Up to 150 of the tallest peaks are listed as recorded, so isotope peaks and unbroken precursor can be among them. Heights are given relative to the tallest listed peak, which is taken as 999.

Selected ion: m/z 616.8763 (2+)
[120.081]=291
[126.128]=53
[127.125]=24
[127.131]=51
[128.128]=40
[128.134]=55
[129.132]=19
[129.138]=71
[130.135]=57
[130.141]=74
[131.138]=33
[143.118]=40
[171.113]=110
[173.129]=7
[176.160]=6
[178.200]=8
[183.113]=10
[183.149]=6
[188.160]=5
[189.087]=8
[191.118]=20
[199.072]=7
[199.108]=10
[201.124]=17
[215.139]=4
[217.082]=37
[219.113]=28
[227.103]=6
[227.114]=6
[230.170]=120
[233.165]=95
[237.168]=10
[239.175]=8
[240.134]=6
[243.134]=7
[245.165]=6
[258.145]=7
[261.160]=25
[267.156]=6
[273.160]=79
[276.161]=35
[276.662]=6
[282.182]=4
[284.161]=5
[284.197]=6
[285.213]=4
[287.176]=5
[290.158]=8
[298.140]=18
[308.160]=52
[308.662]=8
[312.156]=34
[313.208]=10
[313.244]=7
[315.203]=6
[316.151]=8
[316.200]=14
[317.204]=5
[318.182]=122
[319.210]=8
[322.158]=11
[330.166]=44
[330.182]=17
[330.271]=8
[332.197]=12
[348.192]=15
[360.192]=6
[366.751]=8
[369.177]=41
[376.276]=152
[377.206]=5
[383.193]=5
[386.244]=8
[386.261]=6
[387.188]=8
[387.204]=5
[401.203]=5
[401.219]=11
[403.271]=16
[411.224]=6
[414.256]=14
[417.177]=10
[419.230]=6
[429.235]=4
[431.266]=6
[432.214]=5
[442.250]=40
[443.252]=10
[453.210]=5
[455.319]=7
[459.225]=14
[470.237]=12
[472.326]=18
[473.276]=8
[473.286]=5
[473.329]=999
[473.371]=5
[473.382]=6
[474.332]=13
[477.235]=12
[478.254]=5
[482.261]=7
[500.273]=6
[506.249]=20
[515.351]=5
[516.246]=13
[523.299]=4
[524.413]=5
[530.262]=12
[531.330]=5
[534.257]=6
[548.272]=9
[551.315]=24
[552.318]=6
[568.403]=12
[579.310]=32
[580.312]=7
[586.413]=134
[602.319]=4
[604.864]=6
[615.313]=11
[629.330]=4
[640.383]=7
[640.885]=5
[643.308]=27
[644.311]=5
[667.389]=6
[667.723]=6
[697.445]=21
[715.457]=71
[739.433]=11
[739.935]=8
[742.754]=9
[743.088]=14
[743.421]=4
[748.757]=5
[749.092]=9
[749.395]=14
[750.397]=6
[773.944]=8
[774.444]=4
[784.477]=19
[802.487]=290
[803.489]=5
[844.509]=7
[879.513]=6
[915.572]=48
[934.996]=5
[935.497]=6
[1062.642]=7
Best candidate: VAFISELPK(+229.16)
Confidence: 99%
Molecular formula: C56[13C]4H98N11[15N]O15; Calculated monoisotopic mass: 1231.7379 Da; Precursor mass error: +0.1 ppm; Backbone bonds with an ion: 7 of 8; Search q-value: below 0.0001; Order not shown by the fragments: V1-A2
Fragment annotation:
120.08 → F immonium
126.13 → reporter ion
127.13 → reporter ion
127.13 → reporter ion
128.13 → reporter ion
128.13 → reporter ion
129.13 → reporter ion
129.14 → reporter ion
130.14 → reporter ion
130.14 → reporter ion
131.14 → reporter ion
143.12 → a2
171.11 → b2
173.13 → int(IS-CO)
183.11 → int(IS-H2O)
189.09 → int(SE-CO)
191.12 → int(AF-CO)
199.07 → int(SE-H2O)
201.12 → int(IS)
215.14 → int(EL-CO)
217.08 → int(SE)
219.11 → int(AF)
230.17 → tag ion
233.17 → int(FI-CO)
243.13 → int(EL)
261.16 → int(FI)
312.16 → int(ISE-H2O)
318.18 → b3
330.17 → int(ISE)
330.18 → int(FIS-H2O)
332.20 → int(AFI)
348.19 → int(FIS)
376.28 → y1
403.27 → a4
419.23 → int(AFIS)
431.27 → b4
443.25 → int(ISEL)
455.32 → y2-H2O
473.33 → y2
474.33 → y2 13C
477.24 → int(FISE)
568.40 → y3-H2O
586.41 → y3
629.33 → b6-H2O
697.45 → y4-H2O
715.46 → y4
784.48 → y5-H2O
802.49 → y5
803.49 → y5 13C
915.57 → y6
1062.64 → y7

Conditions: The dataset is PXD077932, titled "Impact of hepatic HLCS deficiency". Organism(s): Mus musculus. Sample details: run type: fraction series; material: liver; genotype: Hlcs floxed; time: 24 h fasted; tmt mix: eGFP-injected control and iCre-injected Hlcs liver knockout; fraction: 3. The protein sample was treated with trypsin for digestion. The peptide ions were fragmented by HCD; the mass spectrometer was Orbitrap Fusion Lumos.